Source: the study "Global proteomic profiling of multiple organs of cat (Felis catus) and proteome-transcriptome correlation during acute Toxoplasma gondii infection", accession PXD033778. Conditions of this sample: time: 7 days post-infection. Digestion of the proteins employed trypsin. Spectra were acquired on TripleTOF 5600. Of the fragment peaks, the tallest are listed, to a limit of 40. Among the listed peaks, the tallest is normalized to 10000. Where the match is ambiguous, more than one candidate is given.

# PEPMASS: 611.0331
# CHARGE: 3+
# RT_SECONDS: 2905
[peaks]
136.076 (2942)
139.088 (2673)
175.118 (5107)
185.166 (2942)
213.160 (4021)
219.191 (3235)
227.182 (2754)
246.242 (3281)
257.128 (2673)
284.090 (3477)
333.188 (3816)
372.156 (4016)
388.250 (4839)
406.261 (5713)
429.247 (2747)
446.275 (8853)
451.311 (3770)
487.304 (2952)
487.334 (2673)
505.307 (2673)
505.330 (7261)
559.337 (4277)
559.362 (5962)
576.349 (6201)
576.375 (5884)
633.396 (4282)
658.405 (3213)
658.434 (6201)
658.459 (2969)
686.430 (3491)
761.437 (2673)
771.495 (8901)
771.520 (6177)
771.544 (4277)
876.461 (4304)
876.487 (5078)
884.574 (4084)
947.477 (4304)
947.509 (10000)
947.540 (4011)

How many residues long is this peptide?
It has 15 residues.

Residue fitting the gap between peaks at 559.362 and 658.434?
The difference is 99.072, which corresponds to valine (V), residue mass 99.068.

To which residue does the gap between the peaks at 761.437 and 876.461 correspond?
Gap 115.024: aspartate (D), residue mass 115.027.

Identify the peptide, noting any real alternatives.
- [+304.2054]-TVAGQDAIIVLLGTR (99%)

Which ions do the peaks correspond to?
y1 175.118 | IV-CO internal 185.166 | IV internal 213.160 | y3 333.188 | b1 406.261 | y4-NH3 429.247 | y4 446.275 | b2 505.330 | y5 559.362 | b3 576.375 | b4 633.396 | y6 658.434 | b5 761.437 | y7 771.520 | b6 876.461 | b7 947.509

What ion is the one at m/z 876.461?
m/z 876.461 represents b6, namely the first 6 residues (TVAGQD), charge 1+.

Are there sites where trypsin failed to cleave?
None present.

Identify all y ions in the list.
y1, y3, y4, y5, y6 and y7.